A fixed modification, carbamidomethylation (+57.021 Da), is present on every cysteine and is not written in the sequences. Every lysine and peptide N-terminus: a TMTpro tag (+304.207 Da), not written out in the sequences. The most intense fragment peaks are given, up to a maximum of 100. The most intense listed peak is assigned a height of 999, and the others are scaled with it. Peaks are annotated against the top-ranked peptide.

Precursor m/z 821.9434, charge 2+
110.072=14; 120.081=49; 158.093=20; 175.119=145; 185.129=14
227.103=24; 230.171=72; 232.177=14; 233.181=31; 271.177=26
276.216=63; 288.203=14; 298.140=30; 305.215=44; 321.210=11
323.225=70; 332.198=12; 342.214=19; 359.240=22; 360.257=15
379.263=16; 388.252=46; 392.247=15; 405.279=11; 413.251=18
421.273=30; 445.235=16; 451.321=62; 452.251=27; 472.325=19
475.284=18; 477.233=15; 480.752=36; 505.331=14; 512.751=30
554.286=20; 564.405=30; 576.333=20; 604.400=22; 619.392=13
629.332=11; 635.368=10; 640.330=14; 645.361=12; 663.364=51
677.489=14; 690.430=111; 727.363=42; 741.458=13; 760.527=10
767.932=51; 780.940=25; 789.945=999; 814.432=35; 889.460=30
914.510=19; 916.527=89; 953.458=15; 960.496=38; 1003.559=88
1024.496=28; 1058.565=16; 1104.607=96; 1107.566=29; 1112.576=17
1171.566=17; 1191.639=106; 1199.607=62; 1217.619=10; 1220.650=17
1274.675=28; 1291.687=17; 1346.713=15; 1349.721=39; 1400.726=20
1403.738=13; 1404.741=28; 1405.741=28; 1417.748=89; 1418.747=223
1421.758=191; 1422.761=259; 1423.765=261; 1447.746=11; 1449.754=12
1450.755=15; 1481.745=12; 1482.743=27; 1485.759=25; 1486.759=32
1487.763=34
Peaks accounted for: 175.119 y(1) +R | 288.203 y(2) +L | 359.240 y(3) +A | 472.325 y(4) +L | 619.392 y(5) +F | 690.430 y(6) +A | 916.527 y(8) +PE | 1003.559 y(9) +S | 1104.607 y(10) +T | 1191.639 y(11) +S | 452.251 b(1) +M[Oxidation] | 640.330 b(3) +ST | 727.363 b(4) +S | 953.458 b(6) +PE | 1024.496 b(7) +A | 1171.566 b(8) +F | 158.093 y(1)-NH3 | 271.177 y(2)-NH3 | 342.214 y(3)-NH3 | 475.284 b(2)-CH4SO | 576.333 b(3)-CH4SO | 663.364 b(4)-CH4SO | 889.460 b(6)-CH4SO | 960.496 b(7)-CH4SO | 1107.566 b(8)-CH4SO | 1220.650 b(9)-CH4SO | 1291.687 b(10)-CH4SO | 1450.755 b(11)-H2O | 789.945 prec-CH4SO²⁺ | 298.140 PEA internal | 332.198 AFL internal | 629.332 PEAFLA internal | 120.081 imm. F | 305.215 cleaved tag
Candidate peptides:
- M[Oxidation]STSPEAFLALR (confidence 99%)
PTMs: oxidation on M1; Monoisotopic mass: 1641.8721 Da; Explained intensity: 49%; Bond coverage: 10 of 11; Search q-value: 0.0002; Neutral mass: 1641.872 Da; Order not shown by the fragments: P5-E6

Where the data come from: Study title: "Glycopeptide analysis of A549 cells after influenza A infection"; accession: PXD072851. Host proteins cross-linked to influenza A haemagglutinin were knocked down by siRNA in A549 cells, and the effect on the host proteome and on haemagglutinin glycosylation after infection was measured. Full proteome and glycopeptide-enriched samples were TMT-labelled, pooled and pre-fractionated before LC-MS/MS; these runs are full-proteome fractions of one TMT set. Sample conditions: organism: Homo sapiens; influenza A virus; strain: A549; material: cells; fraction: F13. Peptides were produced with trypsin as the protease. Precursors were fragmented using HCD.